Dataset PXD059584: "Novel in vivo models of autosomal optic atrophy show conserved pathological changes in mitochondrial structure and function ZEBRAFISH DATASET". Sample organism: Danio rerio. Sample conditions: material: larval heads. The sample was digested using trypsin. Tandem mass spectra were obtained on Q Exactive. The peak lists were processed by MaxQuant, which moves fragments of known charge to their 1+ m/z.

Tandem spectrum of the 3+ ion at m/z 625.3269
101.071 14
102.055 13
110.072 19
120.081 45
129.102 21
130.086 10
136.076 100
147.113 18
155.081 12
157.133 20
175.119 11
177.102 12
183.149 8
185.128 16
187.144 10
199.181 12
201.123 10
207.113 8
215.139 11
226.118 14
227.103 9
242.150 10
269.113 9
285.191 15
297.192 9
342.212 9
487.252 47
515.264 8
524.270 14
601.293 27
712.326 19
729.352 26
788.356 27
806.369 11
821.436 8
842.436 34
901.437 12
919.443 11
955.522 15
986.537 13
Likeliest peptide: LADGGQYTLLLQNPGGEK
Match confidence: good, 90%
Elemental formula: C82H132N22O28 | Calculated mass: 1872.9581 Da | Mass error: +0.4 ppm | Intensity explained: 68% | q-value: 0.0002 | Source protein: Titin isoform X1 (ttn.1, A0AC58GHJ4)
Peaks accounted for: y1 147.113 | y5 487.252 | y6 601.293 | y7 729.352 | y8 842.436 | y9 955.522 | b2 185.128 | b8 806.369 | b9 919.443 | y1-H2O 129.102 | y1-NH3 130.086 | y7-NH3 712.326 | b8-H2O 788.356 | b9-H2O 901.437 | a2 157.133 | int(PG) 155.081 | int(TL-CO) 187.144 | int(TL) 215.139 | int(LQ) 242.150 | imm(Q) 101.071 | imm(E) 102.055 | imm(Y) 136.076